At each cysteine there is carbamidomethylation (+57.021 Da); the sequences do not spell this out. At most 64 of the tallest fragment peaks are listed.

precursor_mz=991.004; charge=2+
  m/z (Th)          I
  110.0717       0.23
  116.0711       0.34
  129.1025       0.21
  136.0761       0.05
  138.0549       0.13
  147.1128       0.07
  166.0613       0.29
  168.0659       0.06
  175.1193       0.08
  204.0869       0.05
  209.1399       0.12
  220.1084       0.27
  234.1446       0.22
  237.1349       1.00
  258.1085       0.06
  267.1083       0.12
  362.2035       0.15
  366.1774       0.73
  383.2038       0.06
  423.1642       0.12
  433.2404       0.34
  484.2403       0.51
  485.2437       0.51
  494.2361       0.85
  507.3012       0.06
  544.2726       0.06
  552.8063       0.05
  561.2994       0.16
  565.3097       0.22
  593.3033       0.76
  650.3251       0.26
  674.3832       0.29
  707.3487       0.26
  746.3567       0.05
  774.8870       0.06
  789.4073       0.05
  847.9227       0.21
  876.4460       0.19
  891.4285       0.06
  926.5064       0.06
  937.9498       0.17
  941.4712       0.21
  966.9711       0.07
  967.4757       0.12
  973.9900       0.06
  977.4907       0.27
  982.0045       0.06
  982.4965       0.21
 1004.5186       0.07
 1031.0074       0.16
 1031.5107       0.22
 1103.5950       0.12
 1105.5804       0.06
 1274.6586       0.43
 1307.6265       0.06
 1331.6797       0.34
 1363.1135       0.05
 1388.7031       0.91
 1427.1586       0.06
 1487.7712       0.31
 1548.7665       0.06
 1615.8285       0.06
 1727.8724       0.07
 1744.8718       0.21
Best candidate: VHEQVGGPSLTSDLQAQSK
Estimated probability: 0.99
Lower-ranked matches: none in contention
Modifications: none; Calculated mass: 1979.9912 Da; Explained intensity: 70%; Bonds covered: 17 of 18; Source protein: Vitronectin (VTN, P04004); Protein positions: 89-107; Organism: Homo sapiens; Residues the ladder does not order: P8-S9
Peak assignments:
ion	m/z
imm H	110.0717
y1-H2O	129.1025
y1	147.1128
a2	209.1399
y2	234.1446
b2	237.1349
internal-EQ	258.1085
internal-HE	267.1083
y3	362.2035
b3	366.1774
y4	433.2404
b4	494.2361
y5-NH3	544.2726
y5	561.2994
a5	565.3097
b5	593.3033
b6	650.3251
y6	674.3832
b7	707.3487
b15^2+	774.8870
y7	789.4073
y8	876.4460
b9	891.4285
y18^2+	941.4712
y9	977.4907
prec-H2O^2+	982.0045
prec-NH3^2+	982.4965
b10	1004.5186
y12	1274.6586
b13	1307.6265
y13	1331.6797
y14	1388.7031
y15	1487.7712
b15	1548.7665
y16	1615.8285
y17	1744.8718

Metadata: Organism: Homo sapiens. Sample details: material: bladder tissue; method: LC-MS/MS, Q Exactive HF. Which fragmentation method? HCD.